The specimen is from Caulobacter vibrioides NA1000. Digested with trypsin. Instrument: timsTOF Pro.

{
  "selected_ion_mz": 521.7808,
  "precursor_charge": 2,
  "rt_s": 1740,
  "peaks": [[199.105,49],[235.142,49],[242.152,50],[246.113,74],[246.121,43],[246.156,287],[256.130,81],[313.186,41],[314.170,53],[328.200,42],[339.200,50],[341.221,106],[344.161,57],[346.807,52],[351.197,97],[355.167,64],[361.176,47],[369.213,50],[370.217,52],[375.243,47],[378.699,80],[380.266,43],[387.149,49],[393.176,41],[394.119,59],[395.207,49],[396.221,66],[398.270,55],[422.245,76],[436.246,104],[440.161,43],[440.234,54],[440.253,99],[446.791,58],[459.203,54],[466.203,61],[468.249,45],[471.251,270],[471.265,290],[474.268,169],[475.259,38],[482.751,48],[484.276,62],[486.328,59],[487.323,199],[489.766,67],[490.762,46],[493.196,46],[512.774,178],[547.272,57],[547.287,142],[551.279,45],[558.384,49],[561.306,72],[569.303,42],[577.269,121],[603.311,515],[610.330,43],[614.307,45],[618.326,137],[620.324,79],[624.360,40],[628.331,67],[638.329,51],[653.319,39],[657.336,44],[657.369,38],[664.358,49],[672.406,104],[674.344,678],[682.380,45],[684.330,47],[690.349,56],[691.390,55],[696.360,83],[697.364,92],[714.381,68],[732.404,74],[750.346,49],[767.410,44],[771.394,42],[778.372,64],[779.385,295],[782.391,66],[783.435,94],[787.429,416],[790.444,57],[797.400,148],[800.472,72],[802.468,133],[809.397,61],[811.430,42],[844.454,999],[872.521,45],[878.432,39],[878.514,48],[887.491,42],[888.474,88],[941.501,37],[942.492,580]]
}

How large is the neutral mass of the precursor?
It is 1041.547 Da, since (m/z − 1.00728) × 2 gives that value.

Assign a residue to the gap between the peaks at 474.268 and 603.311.
The separation is 129.043, consistent with glutamate (E) at residue mass 129.043.

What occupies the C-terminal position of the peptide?
Arginine [R].

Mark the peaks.
199.105: b(2)+
246.156: y(2)+
256.130: b(3)+
314.170: LAE internal
339.200: PGLA internal
341.221: a(4)+
344.161: y(3)-NH3+
351.197: b(4)-H2O+
369.213: b(4)+
422.245: b(5)-H2O+
440.253: b(5)+
471.251: y(9)++
474.268: y(4)+
512.774: prec-H2O++
551.279: b(6)-H2O+
569.303: b(6)+
603.311: y(5)+
664.358: b(7)-H2O+
674.344: y(6)+
682.380: b(7)+
779.385: b(8)-H2O+
787.429: y(7)+
797.400: b(8)+
844.454: y(8)+
941.501: y(9)+

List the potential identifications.
TPGLAELDAR (confident, 99%)

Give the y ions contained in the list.
y2, y4, y5, y6, y7, y8 and y9.

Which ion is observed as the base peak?
Assignment for m/z 844.454: y(8)+, i.e. the last 8 residues (GLAELDAR), charge 1+.

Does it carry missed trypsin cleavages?
The peptide contains none.

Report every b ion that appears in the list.
b2, b3, b4, b5, b6, b7 and b8.